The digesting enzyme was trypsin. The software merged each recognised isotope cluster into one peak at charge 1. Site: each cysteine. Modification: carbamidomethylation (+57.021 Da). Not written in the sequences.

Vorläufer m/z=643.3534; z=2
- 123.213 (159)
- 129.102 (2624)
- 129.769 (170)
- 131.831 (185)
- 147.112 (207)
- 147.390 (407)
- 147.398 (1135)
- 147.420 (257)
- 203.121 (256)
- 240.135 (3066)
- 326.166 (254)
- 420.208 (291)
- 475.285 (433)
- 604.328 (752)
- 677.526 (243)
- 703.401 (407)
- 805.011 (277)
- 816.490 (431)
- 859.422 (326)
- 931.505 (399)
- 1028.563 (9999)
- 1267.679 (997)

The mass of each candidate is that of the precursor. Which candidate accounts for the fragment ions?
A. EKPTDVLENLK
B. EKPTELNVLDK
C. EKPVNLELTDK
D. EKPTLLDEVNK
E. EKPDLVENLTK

E

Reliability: confident, 99%
Fragment annotation: 147.112 y1, 475.285 y4, 604.328 y5, 703.401 y6, 816.490 y7, 931.505 y8, 1028.563 y9, 129.102 y1-H2O, 240.135 b2-H2O